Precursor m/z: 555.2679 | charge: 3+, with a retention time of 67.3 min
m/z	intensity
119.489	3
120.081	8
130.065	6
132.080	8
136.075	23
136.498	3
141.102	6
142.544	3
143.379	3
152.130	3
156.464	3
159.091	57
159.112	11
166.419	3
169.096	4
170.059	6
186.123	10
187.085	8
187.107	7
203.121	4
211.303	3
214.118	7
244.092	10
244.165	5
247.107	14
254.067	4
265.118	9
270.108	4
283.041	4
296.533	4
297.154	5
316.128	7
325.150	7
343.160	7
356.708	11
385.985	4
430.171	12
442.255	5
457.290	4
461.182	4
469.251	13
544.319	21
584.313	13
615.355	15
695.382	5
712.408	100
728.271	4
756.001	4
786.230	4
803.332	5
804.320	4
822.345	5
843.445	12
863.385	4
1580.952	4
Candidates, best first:
  EYWENVMPASGRPK (prob. 90%)
Calculated monoisotopic mass: 1662.7824 Da; Share of listed intensity explained: 69%; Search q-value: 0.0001
Explained peaks:
| m/z | ion |
|---|---|
| 136.08 | Y immonium |
| 141.10 | int(PA-CO) |
| 159.09 | W immonium |
| 169.10 | int(PA) |
| 186.12 | int(NV-CO) |
| 214.12 | int(NV) |
| 244.09 | int(EN) |
| 244.17 | y2 |
| 265.12 | a2 |
| 316.13 | int(WE) |
| 325.15 | int(ENV-H2O) |
| 343.16 | int(ENV) |
| 356.71 | y7 2+ |
| 430.17 | int(WEN) |
| 457.29 | y4 |
| 461.18 | b3-H2O |
| 469.25 | int(PASGR) |
| 544.32 | y5 |
| 615.36 | y6 |
| 695.38 | y7-NH3 |
| 712.41 | y7 |
| 803.33 | b6-H2O |
| 804.32 | b6-NH3 |
| 843.45 | y8 |

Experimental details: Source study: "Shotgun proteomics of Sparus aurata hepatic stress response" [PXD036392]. The sample was prepared from Sparus aurata. Peptides were generated by digestion with trypsin. Mass spectrometer used: Q Exactive.